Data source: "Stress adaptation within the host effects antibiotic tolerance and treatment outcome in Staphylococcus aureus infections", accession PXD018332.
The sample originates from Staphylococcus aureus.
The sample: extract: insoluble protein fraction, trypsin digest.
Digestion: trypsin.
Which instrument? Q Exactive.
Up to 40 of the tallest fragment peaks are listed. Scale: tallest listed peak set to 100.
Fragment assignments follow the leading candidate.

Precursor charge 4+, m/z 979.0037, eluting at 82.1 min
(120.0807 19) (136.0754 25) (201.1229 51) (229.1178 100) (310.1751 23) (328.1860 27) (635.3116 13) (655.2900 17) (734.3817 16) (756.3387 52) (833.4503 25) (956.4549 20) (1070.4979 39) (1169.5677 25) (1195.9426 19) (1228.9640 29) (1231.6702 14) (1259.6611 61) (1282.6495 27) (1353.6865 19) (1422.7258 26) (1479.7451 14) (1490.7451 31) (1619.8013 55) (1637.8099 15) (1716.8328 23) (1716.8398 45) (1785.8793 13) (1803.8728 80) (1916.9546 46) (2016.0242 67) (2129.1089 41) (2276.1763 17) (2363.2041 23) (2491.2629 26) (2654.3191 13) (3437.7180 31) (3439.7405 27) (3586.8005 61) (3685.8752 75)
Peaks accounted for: Imm-F = 120.0807, Imm-Y = 136.0754, a2 = 201.1229, b2 = 229.1178, y2 = 310.1751, b3 = 328.1860, y5 = 655.2900, y6 = 756.3387, b7 = 833.4503, y8 = 956.4549, y9 = 1070.4979, y10 = 1169.5677, y32³⁺ = 1195.9426, y33³⁺ = 1228.9640, a11 = 1231.6702, b11 = 1259.6611, y11 = 1282.6495, y12 = 1353.6865, b12 = 1422.7258, b13 = 1479.7451, y13 = 1490.7451, y14 = 1619.8013, b15 = 1637.8099, y15 = 1716.8398, y16 = 1803.8728, y17 = 1916.9546, y18 = 2016.0242, y19 = 2129.1089, y20 = 2276.1763, y21 = 2363.2041, y23 = 2491.2629, y24 = 2654.3191, b33-NH3 = 3586.8005
Match: VEVFTTRPDTIYGASFLVLSPEHALVNSITTDEYK
Conf.: high, 99%
Elemental formula: C178H274N42O57 | Theoretical neutral mass: 3911.9833 Da | Precursor error: +0.6 ppm | Intensity explained: 85% | Bonds covered: 23 of 34 | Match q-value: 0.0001 | From protein: Leucine--tRNA ligase (leuS, P67512) | Organism: Staphylococcus aureus | Order not shown by the fragments: V1-E2, F4-R7, P8-I11, S28-I29, T31-E33, Y34-K35